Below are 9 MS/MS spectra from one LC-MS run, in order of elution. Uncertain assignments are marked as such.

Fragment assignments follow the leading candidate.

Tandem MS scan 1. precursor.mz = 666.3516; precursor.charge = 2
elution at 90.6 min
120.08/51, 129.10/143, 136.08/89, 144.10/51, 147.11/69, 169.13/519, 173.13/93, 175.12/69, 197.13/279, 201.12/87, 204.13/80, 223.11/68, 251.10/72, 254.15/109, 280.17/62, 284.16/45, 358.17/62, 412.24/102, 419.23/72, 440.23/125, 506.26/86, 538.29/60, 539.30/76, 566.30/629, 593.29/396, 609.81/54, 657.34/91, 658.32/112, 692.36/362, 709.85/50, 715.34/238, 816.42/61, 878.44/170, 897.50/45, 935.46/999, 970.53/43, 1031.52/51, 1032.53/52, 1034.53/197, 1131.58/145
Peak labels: y1-H2O at 129.10 | y1 at 147.11 | int PV-CO at 169.13 | a2 at 173.13 | int PV at 197.13 | b2 at 201.12 | y2 at 204.13 | int PVG at 254.15 | b3-H2O at 280.17 | int SPV at 284.16 | y4 at 419.23 | int PVGW at 440.23 | y5 at 506.26 | int PVGWV at 539.30 | y11^2 at 566.30 | y6 at 593.29 | y12^2 at 609.81 | y7 at 692.36 | y8 at 878.44 | y9 at 935.46 | y10 at 1034.53 | y11 at 1131.58
Peptide matches:
* LSPVGWVSSSQGK, probability 0.99
Explained intensity: 78% | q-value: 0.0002

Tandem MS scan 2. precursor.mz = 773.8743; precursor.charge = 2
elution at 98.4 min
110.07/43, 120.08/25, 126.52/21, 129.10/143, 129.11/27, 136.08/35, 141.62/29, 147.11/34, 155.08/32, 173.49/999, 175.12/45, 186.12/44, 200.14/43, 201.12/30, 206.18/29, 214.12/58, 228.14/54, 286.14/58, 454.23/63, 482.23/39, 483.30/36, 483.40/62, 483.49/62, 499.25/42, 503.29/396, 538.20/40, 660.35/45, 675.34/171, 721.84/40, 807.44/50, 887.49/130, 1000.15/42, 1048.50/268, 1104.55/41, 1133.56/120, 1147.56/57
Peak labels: y1-H2O at 129.10 | y1 at 147.11 | y2-H2O at 200.14 | y2-NH3 at 201.12 | b3 at 286.14 | b5-NH3 at 482.23 | b5 at 499.25 | y5 at 503.29 | y7 at 675.34 | y9 at 887.49 | y10 at 1048.50
Peptide matches:
* GDINVC[Carboxymethyl]IVGDPSTAK, probability 0.99
Explained intensity: 39% | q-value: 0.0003

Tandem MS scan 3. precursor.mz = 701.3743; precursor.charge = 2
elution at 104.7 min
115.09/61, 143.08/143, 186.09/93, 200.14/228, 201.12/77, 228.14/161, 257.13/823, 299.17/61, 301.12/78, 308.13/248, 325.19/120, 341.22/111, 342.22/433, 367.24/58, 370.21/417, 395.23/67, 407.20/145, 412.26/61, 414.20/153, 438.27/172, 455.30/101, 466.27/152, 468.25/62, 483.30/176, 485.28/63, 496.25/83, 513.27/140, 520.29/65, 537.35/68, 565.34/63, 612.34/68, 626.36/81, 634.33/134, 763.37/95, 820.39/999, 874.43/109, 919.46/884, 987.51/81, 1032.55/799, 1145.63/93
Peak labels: a2 at 115.09 | b2 at 143.08 | int AN at 186.09 | int NI-CO at 200.14 | int NI at 228.14 | b3 at 257.13 | int ANI at 299.17 | int GEN at 301.12 | y2 at 308.13 | int NIL at 341.22 | a4 at 342.22 | b4 at 370.21 | y3 at 407.20 | int ANIL at 412.26 | int GENL at 414.20 | a5 at 455.30 | b5-NH3 at 466.27 | b5 at 483.30 | y4 at 520.29 | b6-NH3 at 565.34 | y5 at 634.33 | y6 at 763.37 | y7 at 820.39 | y8 at 919.46 | y9 at 1032.55 | y10 at 1145.63
Peptide matches:
* AANILVGENLVC[Carboxymethyl]K, probability 0.99
Explained intensity: 84% | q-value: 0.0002

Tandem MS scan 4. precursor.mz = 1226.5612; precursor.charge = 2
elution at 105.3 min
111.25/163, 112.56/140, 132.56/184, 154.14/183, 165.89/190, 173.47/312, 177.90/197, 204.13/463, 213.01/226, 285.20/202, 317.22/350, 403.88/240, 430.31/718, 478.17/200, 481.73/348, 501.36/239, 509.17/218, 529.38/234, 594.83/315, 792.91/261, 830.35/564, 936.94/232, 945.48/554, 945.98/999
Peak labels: y2 at 204.13 | y3 at 317.22 | y4 at 430.31 | y5 at 529.38 | b9 at 830.35 | y18-NH3^2 at 936.94 | y18^2 at 945.48 | y18^2 M+1 at 945.98
Peptide matches:
* TSGSDDPGIC[Carboxymethyl]SNTDSTQAQVLLGK, probability 0.90
Explained intensity: 53% | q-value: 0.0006

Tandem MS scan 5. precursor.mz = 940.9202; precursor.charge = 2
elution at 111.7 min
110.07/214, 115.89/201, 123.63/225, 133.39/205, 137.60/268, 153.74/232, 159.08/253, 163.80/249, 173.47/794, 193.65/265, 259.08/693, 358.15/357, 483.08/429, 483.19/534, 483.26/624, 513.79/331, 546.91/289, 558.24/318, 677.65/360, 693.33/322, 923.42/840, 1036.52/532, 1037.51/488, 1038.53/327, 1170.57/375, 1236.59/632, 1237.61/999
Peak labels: b2 at 159.08 | int PC[Carboxymethyl]V at 358.15 | y5 at 693.33 | y7 at 923.42 | y8 at 1036.52 | y10 at 1236.59
Peptide matches:
* TGEPC[Carboxymethyl]VAELTEENFQR, probability 0.90
Explained intensity: 26% | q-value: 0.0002

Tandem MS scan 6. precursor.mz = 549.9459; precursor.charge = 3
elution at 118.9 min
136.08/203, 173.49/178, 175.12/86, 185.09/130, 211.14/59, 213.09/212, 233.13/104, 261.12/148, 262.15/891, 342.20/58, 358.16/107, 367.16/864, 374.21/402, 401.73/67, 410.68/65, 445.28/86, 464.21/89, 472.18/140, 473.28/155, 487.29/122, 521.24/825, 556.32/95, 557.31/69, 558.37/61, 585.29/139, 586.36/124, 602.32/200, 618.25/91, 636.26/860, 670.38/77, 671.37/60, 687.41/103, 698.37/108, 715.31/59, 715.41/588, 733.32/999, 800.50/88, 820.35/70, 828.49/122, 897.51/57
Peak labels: imm. Y at 136.08 | y1 at 175.12 | int SP at 185.09 | b2 at 211.14 | int PD at 213.09 | y5^2 at 261.12 | y2 at 262.15 | int LVE at 342.20 | y7-H2O^2 at 358.16 | y7^2 at 367.16 | b3 at 374.21 | y8^2 at 410.68 | y4 at 464.21 | int PYLV at 473.28 | b4 at 487.29 | y5 at 521.24 | a5 at 558.37 | b5 at 586.36 | int PYLVE at 602.32 | y6-H2O at 618.25 | y6 at 636.26 | a6 at 687.41 | y7-H2O at 715.31 | b6 at 715.41 | y7 at 733.32 | a7 at 800.50 | y8 at 820.35 | b7 at 828.49 | b8-H2O at 897.51
Peptide matches:
* LPYLVELSPDGSDSR, probability 0.99
Explained intensity: 87% | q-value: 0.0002

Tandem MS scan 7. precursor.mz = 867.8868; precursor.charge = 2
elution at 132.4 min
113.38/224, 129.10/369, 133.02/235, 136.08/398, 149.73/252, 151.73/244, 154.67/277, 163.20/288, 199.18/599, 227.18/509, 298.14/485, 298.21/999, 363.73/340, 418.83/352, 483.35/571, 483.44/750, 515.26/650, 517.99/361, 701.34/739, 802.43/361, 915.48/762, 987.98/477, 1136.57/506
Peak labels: b3-H2O at 298.14 | y5 at 515.26 | y6 at 701.34 | y8 at 915.48
Peptide matches:
* DSLEDC[Carboxymethyl]VTIWGPEGR, probability 0.60

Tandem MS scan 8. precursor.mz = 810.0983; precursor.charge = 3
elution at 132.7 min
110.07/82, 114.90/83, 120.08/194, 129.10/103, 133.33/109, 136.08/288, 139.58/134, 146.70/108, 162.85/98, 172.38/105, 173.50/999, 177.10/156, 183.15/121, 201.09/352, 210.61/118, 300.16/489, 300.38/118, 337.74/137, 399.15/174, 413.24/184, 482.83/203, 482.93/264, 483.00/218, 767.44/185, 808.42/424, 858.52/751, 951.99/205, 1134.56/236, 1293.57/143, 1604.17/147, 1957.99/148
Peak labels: imm. F at 120.08 | y1-H2O at 129.10 | b2 at 201.09 | b3 at 300.16 | b4 at 413.24 | y14^2 at 808.42 | y7 at 858.52 | y17^2 at 951.99
Peptide matches:
* AEVLISTVGPEDC[Carboxymethyl]VVPFLTRPK, probability 0.90
Explained intensity: 38% | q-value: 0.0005

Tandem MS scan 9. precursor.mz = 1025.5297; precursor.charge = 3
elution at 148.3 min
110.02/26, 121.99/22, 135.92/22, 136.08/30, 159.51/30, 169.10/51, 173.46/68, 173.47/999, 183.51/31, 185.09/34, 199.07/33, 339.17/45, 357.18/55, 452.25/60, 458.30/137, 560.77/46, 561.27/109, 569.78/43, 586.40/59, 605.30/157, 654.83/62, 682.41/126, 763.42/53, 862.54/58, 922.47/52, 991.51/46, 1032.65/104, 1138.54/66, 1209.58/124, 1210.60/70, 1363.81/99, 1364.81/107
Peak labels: imm. Y at 136.08 | int PA at 169.10 | b2 at 185.09 | b4-H2O at 339.17 | b4 at 357.18 | b5-H2O at 452.25 | y4 at 458.30 | b11-H2O^2 at 560.77 | b11^2 at 569.78 | y5 at 586.40 | b12^2 at 605.30 | b13^2 at 654.83 | y12^2 at 682.41 | y7 at 862.54 | b9 at 922.47 | y9 at 1032.65 | b11 at 1138.54 | b12 at 1209.58 | y12 at 1363.81 | y12 M+1 at 1364.81
Peptide matches:
* [Acetyl]-AAATIVHDTSEAVELC[Carboxymethyl]PAYGLYLKPITK, probability 0.90
Explained intensity: 50% | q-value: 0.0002

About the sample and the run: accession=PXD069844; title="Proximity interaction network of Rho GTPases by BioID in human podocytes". Species of origin: Homo sapiens. BioID proximity labelling in immortalized human podocytes with BirA-tagged RhoA, Rac1 and Cdc42 baits. Baits cover wild-type, nucleotide-free and constitutively active forms to map interactors of each nucleotide state. Recorded for this sample: material: immortalized podocytes, streptavidin pulldown; treatment: BioID bait Rac1; genotype: wild type. The protease used was trypsin. Analysis was carried out on Orbitrap Fusion.